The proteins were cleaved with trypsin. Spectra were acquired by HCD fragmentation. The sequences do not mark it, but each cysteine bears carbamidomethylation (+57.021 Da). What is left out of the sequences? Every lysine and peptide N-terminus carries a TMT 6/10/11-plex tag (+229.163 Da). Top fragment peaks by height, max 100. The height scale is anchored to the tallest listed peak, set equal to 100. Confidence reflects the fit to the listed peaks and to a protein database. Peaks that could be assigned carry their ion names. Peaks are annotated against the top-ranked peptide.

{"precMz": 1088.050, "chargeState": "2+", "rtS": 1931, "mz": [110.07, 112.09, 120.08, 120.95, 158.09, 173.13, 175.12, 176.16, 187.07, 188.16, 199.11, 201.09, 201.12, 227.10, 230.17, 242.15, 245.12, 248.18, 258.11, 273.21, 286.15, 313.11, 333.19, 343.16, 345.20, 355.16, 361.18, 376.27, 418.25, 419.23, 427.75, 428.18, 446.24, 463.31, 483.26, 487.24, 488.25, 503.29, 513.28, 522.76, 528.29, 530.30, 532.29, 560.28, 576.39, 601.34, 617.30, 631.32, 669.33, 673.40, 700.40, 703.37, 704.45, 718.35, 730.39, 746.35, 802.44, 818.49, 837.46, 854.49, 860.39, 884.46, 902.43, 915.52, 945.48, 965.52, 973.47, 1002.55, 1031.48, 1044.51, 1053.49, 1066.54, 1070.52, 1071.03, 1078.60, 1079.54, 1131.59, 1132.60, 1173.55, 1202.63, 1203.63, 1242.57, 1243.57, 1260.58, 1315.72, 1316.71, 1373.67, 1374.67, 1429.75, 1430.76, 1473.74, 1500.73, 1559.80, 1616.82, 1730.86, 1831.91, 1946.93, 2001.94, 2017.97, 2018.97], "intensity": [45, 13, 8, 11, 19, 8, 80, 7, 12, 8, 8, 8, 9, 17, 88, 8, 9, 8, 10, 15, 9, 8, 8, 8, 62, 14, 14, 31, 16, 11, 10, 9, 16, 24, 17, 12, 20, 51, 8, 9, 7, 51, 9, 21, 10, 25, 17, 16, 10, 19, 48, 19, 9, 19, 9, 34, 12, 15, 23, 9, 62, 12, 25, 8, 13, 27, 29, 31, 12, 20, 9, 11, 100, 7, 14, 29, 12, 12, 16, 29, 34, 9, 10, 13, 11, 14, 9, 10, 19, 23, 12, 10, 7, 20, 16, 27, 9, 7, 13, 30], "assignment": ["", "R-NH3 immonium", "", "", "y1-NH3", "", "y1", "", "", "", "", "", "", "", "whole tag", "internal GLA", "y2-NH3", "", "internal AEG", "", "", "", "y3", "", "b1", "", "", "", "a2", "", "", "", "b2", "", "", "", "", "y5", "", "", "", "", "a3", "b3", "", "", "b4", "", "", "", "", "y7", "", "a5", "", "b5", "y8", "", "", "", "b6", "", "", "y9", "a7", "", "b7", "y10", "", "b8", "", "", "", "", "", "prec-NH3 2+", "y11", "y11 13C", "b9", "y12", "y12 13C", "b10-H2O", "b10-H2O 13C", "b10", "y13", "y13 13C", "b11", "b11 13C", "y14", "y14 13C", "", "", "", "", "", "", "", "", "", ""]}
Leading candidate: DTNGENIAESLVAEGLASR (confidence 99%)
Mods: only the fixed ones
Molecular formula: C87[13C]4H152N25[15N]O35
Share of listed intensity explained: 48%
Backbone bonds with an ion: 15 of 18
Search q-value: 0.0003
Measured neutral mass: 2174.085 Da
Residues the ladder does not order: A13-E14, G15-L16, A17-S18